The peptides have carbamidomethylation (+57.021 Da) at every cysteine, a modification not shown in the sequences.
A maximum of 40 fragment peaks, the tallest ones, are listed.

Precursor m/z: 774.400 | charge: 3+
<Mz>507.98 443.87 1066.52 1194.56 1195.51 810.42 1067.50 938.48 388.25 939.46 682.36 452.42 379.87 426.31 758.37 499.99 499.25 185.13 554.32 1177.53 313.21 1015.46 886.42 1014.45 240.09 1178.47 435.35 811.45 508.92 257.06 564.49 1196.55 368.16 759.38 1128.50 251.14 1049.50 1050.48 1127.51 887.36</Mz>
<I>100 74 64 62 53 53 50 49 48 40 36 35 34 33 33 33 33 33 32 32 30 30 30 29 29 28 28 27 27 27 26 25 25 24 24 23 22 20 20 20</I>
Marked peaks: 185.13 [y1], 313.21 [y2], 426.31 [y3], 554.32 [y4], 682.36 [y5], 810.42 [y6], 938.48 [y7], 1066.52 [y8], 1194.56 [y9], 251.14 [b2], 388.25 [b3], 758.37 [b6], 379.87 [b6++], 886.42 [b7], 443.87 [b7++], 1014.45 [b8], 507.98 [b8++], 1127.51 [b9], 564.49 [b9++], 1049.50 [y8-NH3], 811.45 [y6 isotope], 887.36 [b7 isotope], 1067.50 [y8 isotope], 1195.51 [y9 isotope]
Call: LHHQNQQQIQQQQQQLQR[Label:13C(6)15N(4)] [confident, 99%]
PTMs: a heavy SILAC label on R18 | Formula: C89[13C]6H155N33[15N]4O31 | Calculated mass: 2320.1772 Da | Matched intensity: 68% | Cleavages seen: 14 of 17 | Protein's organism: Homo sapiens | Precursor neutral mass: 2320.178 Da

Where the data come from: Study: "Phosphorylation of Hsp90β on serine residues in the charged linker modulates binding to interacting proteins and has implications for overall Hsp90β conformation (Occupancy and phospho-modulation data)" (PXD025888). Sample: Homo sapiens. Instrument: Orbitrap Fusion. The fragment scans are low resolution (about ±0.5 m/z).